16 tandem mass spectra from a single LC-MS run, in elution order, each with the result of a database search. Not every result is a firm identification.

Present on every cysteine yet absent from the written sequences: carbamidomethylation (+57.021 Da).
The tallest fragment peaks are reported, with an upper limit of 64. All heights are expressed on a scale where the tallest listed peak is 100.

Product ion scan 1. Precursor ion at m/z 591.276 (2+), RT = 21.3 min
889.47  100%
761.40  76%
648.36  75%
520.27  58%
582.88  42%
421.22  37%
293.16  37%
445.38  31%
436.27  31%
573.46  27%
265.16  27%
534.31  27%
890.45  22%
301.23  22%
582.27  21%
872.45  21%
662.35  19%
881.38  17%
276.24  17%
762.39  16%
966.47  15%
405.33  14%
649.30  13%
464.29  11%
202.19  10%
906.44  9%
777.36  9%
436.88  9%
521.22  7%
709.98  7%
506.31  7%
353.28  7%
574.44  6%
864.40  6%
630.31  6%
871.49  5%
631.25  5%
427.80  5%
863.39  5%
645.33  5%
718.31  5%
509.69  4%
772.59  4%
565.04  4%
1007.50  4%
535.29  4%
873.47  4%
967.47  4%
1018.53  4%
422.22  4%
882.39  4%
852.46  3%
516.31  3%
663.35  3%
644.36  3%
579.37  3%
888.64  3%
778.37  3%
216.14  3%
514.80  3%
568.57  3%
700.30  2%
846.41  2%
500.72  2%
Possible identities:
#1 YEQLQN(+0.98)ETR	99%
PTMs: deamidation on N6; Intensity explained: 75%; Measured neutral mass: 1180.537 Da
Assignments: y2 at 276.24, y3 at 405.33, y4 at 520.27, y5 at 648.36, y6 at 761.40, y7 at 889.47, y7^2+ at 445.38, y8 at 1018.53, b2 at 293.16, b3 at 421.22, b4 at 534.31, b5 at 662.35, b6 at 777.36, b7 at 906.44, b8 at 1007.50, y5-18 at 630.31, y7-18 at 871.49, y7-17 at 872.45, y7-18^2+ at 436.27, b4-18 at 516.31, b5-18 at 644.36, b5-17 at 645.33, a2 at 265.16, a4 at 506.31, prec-18^2+ at 582.27, b3 iso1 at 422.22, y4 iso1 at 521.22, b4 iso1 at 535.29, y5 iso1 at 649.30, b5 iso1 at 663.35, y6 iso1 at 762.39, b6 iso1 at 778.37, y7-17 iso1 at 873.47, y7 iso1 at 890.45

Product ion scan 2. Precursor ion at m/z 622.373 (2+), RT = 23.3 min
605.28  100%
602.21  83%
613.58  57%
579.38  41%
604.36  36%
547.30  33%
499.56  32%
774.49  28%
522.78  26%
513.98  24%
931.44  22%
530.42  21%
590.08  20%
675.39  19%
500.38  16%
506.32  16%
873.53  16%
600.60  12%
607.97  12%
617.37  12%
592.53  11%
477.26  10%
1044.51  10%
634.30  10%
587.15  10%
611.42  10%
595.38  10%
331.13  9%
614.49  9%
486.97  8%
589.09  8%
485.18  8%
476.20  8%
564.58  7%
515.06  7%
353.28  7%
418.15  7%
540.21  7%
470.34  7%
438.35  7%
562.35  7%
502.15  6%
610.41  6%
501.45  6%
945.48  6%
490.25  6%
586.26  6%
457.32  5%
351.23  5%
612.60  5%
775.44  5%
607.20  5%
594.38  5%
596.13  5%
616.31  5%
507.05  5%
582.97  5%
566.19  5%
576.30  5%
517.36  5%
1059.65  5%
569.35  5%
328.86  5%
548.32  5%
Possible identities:
#1 AISVVVKPSSTR	99%
PTMs: none; Intensity explained: 22%; Measured neutral mass: 1242.731 Da
Assignments: y5 at 547.30, y6 at 675.39, y7 at 774.49, y8 at 873.53, y9^2+ at 486.97, y10 at 1059.65, y11^2+ at 587.15, b5 at 470.34, b6 at 569.35, b4-18 at 353.28, prec-18^2+ at 613.58, y5 iso1 at 548.32, y7 iso1 at 775.44

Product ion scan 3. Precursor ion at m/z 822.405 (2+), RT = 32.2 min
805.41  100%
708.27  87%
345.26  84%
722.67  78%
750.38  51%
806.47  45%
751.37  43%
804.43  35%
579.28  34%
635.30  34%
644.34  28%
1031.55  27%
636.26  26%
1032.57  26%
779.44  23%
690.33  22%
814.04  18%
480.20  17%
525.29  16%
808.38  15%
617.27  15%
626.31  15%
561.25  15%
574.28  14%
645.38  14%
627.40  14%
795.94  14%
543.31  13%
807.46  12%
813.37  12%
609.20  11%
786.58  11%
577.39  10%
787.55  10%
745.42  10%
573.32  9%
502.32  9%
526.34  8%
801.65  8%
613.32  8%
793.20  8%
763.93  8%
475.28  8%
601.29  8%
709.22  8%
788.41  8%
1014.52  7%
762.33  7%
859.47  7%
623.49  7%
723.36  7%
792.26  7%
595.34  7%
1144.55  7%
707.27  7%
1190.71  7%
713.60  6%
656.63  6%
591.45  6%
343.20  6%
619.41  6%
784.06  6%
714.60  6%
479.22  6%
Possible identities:
#1 EAPTTLGDNTAANNVR	99%
PTMs: none; Intensity explained: 20%; Measured neutral mass: 1642.795 Da
Assignments: y4 at 502.32, y5 at 573.32, y6 at 644.34, y7 at 745.42, y8 at 859.47, y10 at 1031.55, y11 at 1144.55, y12^2+ at 623.49, y14^2+ at 722.67, b6 at 613.32, y6-18 at 626.31, y10-17 at 1014.52, b6-18 at 595.34, prec-18^2+ at 813.37, y6 iso1 at 645.38

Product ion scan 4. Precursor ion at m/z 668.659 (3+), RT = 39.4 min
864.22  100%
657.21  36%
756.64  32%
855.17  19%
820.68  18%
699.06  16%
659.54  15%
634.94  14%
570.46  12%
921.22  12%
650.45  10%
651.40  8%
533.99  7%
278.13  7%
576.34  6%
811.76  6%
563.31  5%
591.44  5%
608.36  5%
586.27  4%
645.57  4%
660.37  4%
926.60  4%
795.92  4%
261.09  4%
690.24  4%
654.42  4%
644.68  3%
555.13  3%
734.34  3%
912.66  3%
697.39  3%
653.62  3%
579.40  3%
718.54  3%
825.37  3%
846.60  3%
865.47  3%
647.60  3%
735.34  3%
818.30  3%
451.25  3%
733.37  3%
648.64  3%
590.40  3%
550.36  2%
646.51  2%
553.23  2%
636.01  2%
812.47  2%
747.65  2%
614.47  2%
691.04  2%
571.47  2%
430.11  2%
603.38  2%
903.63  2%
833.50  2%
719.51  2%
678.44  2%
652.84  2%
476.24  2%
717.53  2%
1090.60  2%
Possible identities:
#1 KYNSQNQSN(+0.98)NQFVLYR	30%
#2 KYNSQNQSNN(+0.98)QFVLYR	25%
#3 KYNSQN(+0.98)QSNNQFVLYR	15%
#4 KYNSQNQ(+0.98)SNNQFVLYR	15%
Measured neutral mass: 2002.955 Da
Assignments (top candidate): y3 at 451.25, y4 at 550.36, y5 at 697.39, y12^2+ at 756.64, b10^2+ at 590.40, b11^2+ at 654.42

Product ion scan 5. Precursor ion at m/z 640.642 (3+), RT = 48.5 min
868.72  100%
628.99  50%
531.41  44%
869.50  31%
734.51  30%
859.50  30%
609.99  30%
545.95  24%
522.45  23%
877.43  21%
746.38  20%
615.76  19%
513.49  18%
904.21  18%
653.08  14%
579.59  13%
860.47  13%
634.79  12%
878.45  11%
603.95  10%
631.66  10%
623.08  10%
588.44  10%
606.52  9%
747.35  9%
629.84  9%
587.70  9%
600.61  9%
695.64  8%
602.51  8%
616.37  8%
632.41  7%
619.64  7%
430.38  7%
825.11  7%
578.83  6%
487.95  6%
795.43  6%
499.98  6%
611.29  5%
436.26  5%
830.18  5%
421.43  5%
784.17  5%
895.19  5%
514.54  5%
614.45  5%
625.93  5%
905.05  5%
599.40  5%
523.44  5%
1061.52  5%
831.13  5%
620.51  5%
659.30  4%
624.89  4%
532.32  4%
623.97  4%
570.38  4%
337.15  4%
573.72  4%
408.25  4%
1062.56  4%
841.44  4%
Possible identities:
#1 IASGRPYNPSMSKPDGWG	99%
PTMs: none; Intensity explained: 49%; Measured neutral mass: 1918.904 Da
Assignments: y6 at 659.30, y7 at 746.38, y8 at 877.43, y10 at 1061.52, y15^2+ at 825.11, y16^2+ at 868.72, y17^2+ at 904.21, b8 at 859.50, b11^2+ at 587.70, b12^2+ at 631.66, b13^2+ at 695.64, b16^2+ at 830.18, b17^3+ at 615.76, b8-18 at 841.44, b10-18^2+ at 513.49, b10^2+ or y10-18^2+ at 522.45, y10^2+ or y5 at 531.41, prec-18^3+ at 634.79, y7 iso1 at 747.35, b8 iso1 at 860.47, y8 iso1 at 878.45, y10 iso1 at 1062.56

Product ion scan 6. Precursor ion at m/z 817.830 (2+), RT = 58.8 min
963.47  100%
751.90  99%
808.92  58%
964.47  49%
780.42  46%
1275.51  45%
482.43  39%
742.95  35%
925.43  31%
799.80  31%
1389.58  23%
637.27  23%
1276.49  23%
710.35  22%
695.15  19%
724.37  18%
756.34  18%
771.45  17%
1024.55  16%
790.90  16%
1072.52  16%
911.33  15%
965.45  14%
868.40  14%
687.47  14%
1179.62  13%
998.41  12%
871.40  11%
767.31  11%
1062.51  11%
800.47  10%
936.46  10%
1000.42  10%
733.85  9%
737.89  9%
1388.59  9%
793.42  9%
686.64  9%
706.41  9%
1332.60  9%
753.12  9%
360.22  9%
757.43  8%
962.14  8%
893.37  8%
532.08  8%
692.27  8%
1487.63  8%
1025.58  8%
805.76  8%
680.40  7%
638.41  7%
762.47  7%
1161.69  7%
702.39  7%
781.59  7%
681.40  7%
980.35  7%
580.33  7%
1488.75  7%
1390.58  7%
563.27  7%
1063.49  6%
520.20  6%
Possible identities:
#1 GSSGGGCFGGSSGGYGGLGG	90%
PTMs: only the fixed ones; Intensity explained: 35%; Measured neutral mass: 1633.645 Da
Assignments: y5 at 360.22, y7 at 580.33, y8 at 637.27, y9 at 724.37, y11 at 868.40, y12 at 925.43, y13 at 1072.52, b7 at 563.27, b8 at 710.35, b9 at 767.31, b11 at 911.33, b12 at 998.41, b15 at 1275.51, b16 at 1332.60, b17 at 1389.58, y9-18 at 706.41, y10-18 at 793.42, b8-18 at 692.27, b11-18 at 893.37, b12-18 at 980.35, prec-18^2+ at 808.92, y8 iso1 at 638.41, b15 iso1 at 1276.49, b17 iso1 at 1390.58

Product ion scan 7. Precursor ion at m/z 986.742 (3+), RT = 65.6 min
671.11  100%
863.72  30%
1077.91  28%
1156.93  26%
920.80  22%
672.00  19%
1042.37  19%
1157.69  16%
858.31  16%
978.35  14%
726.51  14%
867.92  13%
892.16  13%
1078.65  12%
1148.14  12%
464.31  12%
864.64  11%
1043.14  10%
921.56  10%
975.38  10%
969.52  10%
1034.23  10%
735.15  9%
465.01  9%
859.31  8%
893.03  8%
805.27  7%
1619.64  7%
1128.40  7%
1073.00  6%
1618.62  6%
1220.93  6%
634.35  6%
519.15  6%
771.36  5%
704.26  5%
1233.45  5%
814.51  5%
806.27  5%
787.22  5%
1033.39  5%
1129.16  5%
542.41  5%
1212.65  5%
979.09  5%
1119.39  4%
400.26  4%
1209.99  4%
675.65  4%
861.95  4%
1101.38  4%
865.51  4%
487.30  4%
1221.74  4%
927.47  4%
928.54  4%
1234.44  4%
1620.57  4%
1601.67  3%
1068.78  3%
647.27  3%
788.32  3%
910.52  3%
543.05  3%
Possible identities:
#1 CSQ(-17.03)CQGTAQDGGPCQPCGVGVHFSPGAR	55%
#2 CSQCQ(-17.03)GTAQDGGPCQPCGVGVHFSPGAR	15%
Measured neutral mass: 2957.204 Da
Assignments (top candidate): y4 at 400.26, y5 at 487.30, y6 at 634.35, y7 at 771.36, y9 at 927.47, y9^2+ at 464.31, y11^2+ at 542.41, y13^2+ at 671.11, y14^2+ at 735.15, y16^2+ at 863.72, y17^2+ at 892.16, y18^2+ at 920.80, y19^2+ at 978.35, y20^2+ at 1042.37, y21^2+ at 1077.91, y23^2+ at 1156.93, b4 at 519.15, b5 at 647.27, b6 at 704.26, b7 at 805.27, b10 at 1119.39, b12 at 1233.45, b15 at 1618.62, y9-17 at 910.52, b7-18 at 787.22, b10-18 at 1101.38, b16^2+ or b8-18 at 858.31, b12 iso1 at 1234.44

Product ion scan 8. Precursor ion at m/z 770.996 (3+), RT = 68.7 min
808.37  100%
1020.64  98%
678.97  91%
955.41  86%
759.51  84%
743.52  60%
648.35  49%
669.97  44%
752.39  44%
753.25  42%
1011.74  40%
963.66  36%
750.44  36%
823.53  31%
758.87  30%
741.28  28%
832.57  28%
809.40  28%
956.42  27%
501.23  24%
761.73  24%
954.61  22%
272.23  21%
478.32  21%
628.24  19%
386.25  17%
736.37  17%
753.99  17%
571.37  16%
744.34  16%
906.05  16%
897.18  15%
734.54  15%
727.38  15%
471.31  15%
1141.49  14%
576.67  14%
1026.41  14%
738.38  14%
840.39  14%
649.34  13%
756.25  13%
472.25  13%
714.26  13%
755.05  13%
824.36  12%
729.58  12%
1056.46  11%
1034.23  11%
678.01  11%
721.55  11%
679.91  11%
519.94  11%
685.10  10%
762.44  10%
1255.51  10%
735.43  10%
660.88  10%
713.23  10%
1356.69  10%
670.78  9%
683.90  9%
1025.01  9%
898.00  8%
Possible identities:
#1 MLAQHCVDAN(+0.98)NTFCFDNPR	70%
#2 MLAQHCVDANN(+0.98)TFCFDNPR	5%
#3 MLAQ(+0.98)HCVDANNTFCFDNPR	5%
Measured neutral mass: 2309.966 Da
Assignments (top candidate): y2 at 272.23, y3 at 386.25, y4 at 501.23, y5 at 648.35, y6 at 808.37, y8 at 1056.46, y12^2+ at 736.37, y17^2+ at 1034.23, b6 at 741.28, b7 at 840.39, b9 at 1026.41, b10 at 1141.49, b10^2+ at 571.37, b11 at 1255.51, b11^2+ at 628.24, b13^2+ at 752.39, b14^2+ at 832.57, b15^2+ at 906.05, b16^2+ at 963.66, b17^2+ at 1020.64, b13-18^2+ at 743.52, b14-18^2+ at 823.53, b16-18^2+ at 954.61, b8^2+ or y7^2+ at 478.32, b12-18^2+ or y11-18^2+ at 669.97, y11^2+ or b12^2+ at 678.97, y12-18^2+ or y18^3+ at 727.38, y7 or b8 at 955.41, y11 or b12 at 1356.69, y5 iso1 at 649.34, y6 iso1 at 809.40

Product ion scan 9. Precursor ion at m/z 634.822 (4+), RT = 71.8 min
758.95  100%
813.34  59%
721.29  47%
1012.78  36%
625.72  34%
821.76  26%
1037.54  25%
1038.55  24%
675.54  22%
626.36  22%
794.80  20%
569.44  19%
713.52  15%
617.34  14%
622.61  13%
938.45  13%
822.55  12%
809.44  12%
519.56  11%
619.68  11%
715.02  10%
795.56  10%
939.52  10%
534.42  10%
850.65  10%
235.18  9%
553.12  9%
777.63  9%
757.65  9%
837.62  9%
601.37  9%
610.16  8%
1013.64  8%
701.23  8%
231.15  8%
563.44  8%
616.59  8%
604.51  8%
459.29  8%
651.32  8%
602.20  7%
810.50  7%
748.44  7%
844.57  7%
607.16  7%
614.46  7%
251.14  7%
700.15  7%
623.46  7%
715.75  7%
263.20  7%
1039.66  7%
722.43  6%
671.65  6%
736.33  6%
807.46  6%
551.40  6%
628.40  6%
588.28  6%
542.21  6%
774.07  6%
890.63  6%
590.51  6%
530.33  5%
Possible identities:
#1 VYIHPFHLVIHN(+0.98)ESTCEQLAK	90%
PTMs: deamidation on N12; Intensity explained: 43%; Measured neutral mass: 2535.259 Da
Assignments: y4 at 459.29, y5 at 588.28, y6 at 748.44, y14^2+ at 821.76, y15^2+ at 890.63, y17^2+ at 1012.78, y17^3+ at 675.54, y18^3+ at 721.29, y19^3+ at 758.95, y20^3+ at 813.34, b2 at 263.20, b13^3+ at 534.42, b14^2+ at 844.57, b14^3+ at 563.44, b10-18^2+ at 601.37, a2 at 235.18, b5 or b10^2+ at 610.16

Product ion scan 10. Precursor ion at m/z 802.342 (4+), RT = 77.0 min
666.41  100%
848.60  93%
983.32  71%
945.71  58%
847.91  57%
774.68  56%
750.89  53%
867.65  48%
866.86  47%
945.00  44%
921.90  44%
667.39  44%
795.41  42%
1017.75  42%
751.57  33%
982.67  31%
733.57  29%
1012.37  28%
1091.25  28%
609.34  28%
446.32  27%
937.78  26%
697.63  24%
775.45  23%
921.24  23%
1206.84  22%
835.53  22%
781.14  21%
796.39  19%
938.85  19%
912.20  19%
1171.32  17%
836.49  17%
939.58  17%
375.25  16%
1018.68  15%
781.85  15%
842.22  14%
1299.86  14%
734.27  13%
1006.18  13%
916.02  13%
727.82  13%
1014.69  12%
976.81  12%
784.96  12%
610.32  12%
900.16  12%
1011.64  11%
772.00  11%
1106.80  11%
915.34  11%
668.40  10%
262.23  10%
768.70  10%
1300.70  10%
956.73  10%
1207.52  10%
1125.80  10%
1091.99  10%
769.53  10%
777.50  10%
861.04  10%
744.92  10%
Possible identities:
#1 KGNCSSTVCGQDLQ(+0.98)SHLCM(+15.99)CAEGYALSR	40%
#2 KGN(+0.98)CSSTVCGQDLQSHLCM(+15.99)CAEGYALSR	35%
#3 KGNCSSTVCGQ(+0.98)DLQSHLCM(+15.99)CAEGYALSR	10%
Measured neutral mass: 3205.339 Da
Assignments (top candidate): y2 at 262.23, y3 at 375.25, y4 at 446.32, y5 at 609.34, y6 at 666.41, y7 at 795.41, y17^2+ at 1014.69, b17^2+ at 937.78, b18^2+ at 1017.75, b19^2+ at 1091.25, b20^2+ at 1171.32, b21^2+ at 1206.84, b22^3+ at 847.91, b23^2+ at 1299.86, b23^3+ at 866.86, b25^3+ at 945.00, b26^3+ at 982.67, y5 iso1 at 610.32, y6 iso1 at 667.39, y7 iso1 at 796.39

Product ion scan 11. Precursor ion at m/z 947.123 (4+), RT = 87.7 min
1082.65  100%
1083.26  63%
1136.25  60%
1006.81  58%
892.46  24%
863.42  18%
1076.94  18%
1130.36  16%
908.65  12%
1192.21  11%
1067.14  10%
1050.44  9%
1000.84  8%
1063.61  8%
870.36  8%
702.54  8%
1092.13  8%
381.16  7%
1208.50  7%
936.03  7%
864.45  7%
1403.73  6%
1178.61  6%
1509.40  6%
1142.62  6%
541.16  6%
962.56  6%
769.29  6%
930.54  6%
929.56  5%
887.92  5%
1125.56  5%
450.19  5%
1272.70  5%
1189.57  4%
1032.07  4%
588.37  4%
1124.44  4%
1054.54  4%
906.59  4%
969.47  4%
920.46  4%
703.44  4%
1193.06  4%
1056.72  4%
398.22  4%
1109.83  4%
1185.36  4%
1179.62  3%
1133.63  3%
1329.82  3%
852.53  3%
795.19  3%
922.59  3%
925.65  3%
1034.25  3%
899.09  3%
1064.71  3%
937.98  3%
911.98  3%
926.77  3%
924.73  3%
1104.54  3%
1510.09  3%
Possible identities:
#1 YGCCPMPN(+0.98)ATCCSDHLHCCPQDTVCDLIQSK	80%
Measured neutral mass: 3784.463 Da
Assignments: y5 at 588.37, y7 at 863.42, y8 at 962.56, y9 at 1063.61, y10 at 1178.61, y12 at 1403.73, y25^2+ at 1509.40, y25^3+ at 1006.81, y26^3+ at 1050.44, y27^3+ at 1082.65, b3 at 381.16, b4 at 541.16, b6 at 769.29, b17^2+ at 1032.07, b19^2+ at 1192.21, b22^3+ at 908.65, b26^3+ at 1067.14, y25-18^3+ or y25-17^3+ at 1000.84, y28^3+ or b28-18^3+ at 1136.25, y7 iso1 at 864.45, y9 iso1 at 1064.71, y10 iso1 at 1179.62

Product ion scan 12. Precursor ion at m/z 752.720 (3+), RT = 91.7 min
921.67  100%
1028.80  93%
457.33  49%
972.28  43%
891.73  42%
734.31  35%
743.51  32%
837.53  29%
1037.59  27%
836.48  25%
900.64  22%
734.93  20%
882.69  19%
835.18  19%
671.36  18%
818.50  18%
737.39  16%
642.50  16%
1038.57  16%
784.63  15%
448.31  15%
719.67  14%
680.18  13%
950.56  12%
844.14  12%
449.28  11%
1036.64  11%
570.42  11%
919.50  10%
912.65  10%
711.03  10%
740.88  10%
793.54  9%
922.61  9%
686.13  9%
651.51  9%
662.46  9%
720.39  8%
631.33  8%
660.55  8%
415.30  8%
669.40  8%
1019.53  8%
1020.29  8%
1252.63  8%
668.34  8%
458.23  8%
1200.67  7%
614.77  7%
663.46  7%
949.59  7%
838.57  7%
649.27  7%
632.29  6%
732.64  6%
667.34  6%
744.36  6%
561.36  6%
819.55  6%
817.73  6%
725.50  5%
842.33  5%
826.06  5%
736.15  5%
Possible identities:
#1 TVLTPATNHMGN(+0.98)VTFTIPANR	50%
#2 TVLTPATN(+0.98)HMGNVTFTIPANR	30%
Measured neutral mass: 2255.138 Da
Assignments (top candidate): y4 at 457.33, y5 at 570.42, y6 at 671.36, y7 at 818.50, y8 at 919.50, y15^2+ at 837.53, y17^2+ at 921.67, y17^3+ at 614.77, y18^2+ at 972.28, y19^2+ at 1028.80, b4 at 415.30, b13^2+ at 669.40, b15^2+ at 793.54, b16^2+ at 844.14, b17^2+ at 900.64, y17-18^2+ at 912.65, b13-18^2+ at 660.55, b14-18^2+ at 711.03, b15-18^2+ at 784.63, b16-18^2+ at 835.18, b17-18^2+ at 891.73, y4 iso1 at 458.23, y7 iso1 at 819.55

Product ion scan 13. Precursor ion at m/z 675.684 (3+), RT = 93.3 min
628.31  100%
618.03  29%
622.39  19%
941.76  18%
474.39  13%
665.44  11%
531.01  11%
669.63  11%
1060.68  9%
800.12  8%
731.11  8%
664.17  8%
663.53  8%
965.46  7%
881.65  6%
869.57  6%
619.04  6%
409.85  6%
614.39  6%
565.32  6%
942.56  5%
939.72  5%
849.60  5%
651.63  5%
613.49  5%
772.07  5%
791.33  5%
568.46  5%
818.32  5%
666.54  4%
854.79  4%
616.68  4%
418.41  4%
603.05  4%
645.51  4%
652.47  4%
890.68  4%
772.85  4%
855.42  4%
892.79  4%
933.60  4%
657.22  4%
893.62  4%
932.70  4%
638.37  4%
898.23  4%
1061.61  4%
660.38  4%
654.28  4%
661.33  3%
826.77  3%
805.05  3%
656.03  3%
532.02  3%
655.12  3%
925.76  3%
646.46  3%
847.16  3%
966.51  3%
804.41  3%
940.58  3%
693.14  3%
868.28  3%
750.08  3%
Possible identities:
#1 HLN(+0.98)ASNPTEPATIIFTAAR	50%
#2 HLNASN(+0.98)PTEPATIIFTAAR	45%
Measured neutral mass: 2024.030 Da
Assignments (top candidate): y5 at 565.32, y10 at 1060.68, y10^2+ at 531.01, b6 at 638.37, b9 at 965.46, b12^2+ at 618.03, b14^2+ at 731.11, b9-18^2+ at 474.39, b13-18^2+ at 665.44, prec-18^3+ at 669.63, b9 iso1 at 966.51, y10 iso1 at 1061.61

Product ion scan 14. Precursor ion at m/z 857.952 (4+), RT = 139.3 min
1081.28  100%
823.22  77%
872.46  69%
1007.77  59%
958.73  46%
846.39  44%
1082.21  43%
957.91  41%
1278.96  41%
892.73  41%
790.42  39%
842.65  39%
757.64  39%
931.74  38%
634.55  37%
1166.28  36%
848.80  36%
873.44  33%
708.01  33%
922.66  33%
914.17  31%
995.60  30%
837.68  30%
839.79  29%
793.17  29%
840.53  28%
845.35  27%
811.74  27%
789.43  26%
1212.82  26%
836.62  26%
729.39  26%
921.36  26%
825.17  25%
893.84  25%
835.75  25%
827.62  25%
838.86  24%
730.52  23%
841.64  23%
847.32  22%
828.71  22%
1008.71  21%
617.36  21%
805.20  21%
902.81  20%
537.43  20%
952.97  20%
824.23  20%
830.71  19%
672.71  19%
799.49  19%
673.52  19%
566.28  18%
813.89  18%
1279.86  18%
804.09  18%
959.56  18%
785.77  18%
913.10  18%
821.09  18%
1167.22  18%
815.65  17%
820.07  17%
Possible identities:
#1 SSRGLELEPGAGLFVAQAGGADPDKFQGVIAELK picked at isotope +1	90%
PTMs: none; Intensity explained: 36%; Measured neutral mass: 3427.779 Da (M+1 peak)
Assignments: y7 at 729.39, y18^2+ at 922.66, y19^2+ at 957.91, y20^2+ at 1007.77, y21^2+ at 1081.28, y23^2+ at 1166.28, y26^2+ at 1278.96, b8 at 872.46, b13^2+ at 634.55, b14^2+ at 708.01, b15^2+ at 757.64, b16^2+ at 793.17, b18^2+ at 892.73, b19^2+ at 921.36, b25^2+ at 1212.82, y8-17 at 840.53, b8 iso1 at 873.44

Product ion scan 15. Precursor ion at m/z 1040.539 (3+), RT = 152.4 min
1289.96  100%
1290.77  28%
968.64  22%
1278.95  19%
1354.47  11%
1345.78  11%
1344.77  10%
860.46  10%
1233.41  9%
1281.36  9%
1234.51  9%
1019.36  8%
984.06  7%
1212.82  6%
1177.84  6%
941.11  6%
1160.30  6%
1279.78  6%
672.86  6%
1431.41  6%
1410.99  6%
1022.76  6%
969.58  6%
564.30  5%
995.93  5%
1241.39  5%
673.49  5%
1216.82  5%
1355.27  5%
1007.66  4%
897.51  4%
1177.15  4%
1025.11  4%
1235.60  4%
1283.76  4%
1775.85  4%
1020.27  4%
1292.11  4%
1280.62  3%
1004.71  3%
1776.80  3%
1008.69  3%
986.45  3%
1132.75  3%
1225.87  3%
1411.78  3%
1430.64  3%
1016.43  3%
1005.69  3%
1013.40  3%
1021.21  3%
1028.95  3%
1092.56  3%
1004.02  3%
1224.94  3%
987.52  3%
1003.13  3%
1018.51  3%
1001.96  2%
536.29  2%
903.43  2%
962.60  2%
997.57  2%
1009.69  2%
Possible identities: no peptide assigned
Measured neutral mass: 3118.595 Da

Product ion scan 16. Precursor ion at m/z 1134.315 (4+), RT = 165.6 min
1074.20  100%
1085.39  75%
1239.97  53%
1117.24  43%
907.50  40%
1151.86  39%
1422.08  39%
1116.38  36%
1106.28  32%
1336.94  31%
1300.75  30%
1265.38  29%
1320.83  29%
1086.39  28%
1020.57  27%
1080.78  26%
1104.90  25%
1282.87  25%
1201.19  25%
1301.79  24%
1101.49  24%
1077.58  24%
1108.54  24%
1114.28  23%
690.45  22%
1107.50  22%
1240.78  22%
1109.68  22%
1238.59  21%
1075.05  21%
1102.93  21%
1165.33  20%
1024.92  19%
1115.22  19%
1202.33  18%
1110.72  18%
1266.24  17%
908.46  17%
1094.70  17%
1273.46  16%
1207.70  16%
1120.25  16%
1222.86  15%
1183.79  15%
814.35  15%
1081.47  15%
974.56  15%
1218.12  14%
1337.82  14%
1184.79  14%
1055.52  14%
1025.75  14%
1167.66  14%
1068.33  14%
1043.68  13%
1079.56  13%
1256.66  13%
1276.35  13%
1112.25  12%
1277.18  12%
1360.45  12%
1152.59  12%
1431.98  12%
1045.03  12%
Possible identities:
#1 LEPVHLQLQCMSQEQLAQVAAN(+0.98)ATKEFTEAFLGCPAIHPR	75%
Measured neutral mass: 4533.231 Da
Assignments: y6 at 690.45, y8 at 907.50, y9 at 1020.57, y10 at 1167.66, y11 at 1238.59, y19^2+ at 1080.78, y20^2+ at 1116.38, y21^2+ at 1151.86, y22^2+ at 1201.19, y23^2+ at 1265.38, y24^2+ at 1300.75, y30^3+ at 1106.28, y33^3+ at 1239.97, b19^2+ at 1117.24, b20^2+ at 1152.59, b38^3+ at 1422.08, y8 iso1 at 908.46

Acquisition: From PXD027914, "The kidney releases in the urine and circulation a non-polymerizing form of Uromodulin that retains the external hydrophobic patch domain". Sample species: Homo sapiens. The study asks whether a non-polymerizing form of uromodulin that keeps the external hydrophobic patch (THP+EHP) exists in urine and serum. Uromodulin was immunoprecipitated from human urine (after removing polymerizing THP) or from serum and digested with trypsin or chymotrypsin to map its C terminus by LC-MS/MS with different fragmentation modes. Conditions of this sample: method: Orbitrap Fusion Lumos, trypsin digest, CID. Protease: trypsin. Fragmentation: CID. Fragments were measured at unit resolution, so match them within 0.5 m/z.